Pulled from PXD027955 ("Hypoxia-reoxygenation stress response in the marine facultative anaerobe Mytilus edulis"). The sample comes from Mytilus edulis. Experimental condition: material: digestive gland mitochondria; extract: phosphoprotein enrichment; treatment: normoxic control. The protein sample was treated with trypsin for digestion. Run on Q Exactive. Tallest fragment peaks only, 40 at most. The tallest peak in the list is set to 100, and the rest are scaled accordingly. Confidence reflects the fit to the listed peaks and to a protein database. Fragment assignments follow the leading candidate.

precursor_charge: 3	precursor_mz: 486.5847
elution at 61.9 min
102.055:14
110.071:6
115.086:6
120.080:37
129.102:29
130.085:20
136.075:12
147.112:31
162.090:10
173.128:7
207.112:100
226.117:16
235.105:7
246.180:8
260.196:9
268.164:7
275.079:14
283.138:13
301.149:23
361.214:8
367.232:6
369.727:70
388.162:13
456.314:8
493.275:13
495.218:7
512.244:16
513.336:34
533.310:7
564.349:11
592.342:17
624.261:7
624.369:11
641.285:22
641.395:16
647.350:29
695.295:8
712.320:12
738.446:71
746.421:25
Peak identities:
147.112,y1 +K
260.196,y2 +L
533.310,y4 +C(+57.02)L
647.350,y5 +N
746.421,y6 +V
301.149,b3 +KGD
512.244,b5 +PN
641.285,b6 +E
712.320,b7 +A
129.102,y1-H2O
130.085,y1-NH3
283.138,b3-H2O
495.218,b5-NH3
624.261,b6-NH3
695.295,b7-NH3
388.162,internal NC(+57.02)L
102.055,immonium E
Best candidate: KGDPNEAVNC(+57.02)LLK
Est. probability: 99%
Also possible: none close
Modifications: carbamidomethylation on C10
Precursor mass error: -1.5 ppm
Intensity explained: 37%
Backbone bonds with an ion: 8 of 12
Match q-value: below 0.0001
Order taken from the database: K1-D3, P4-N5, C10-L11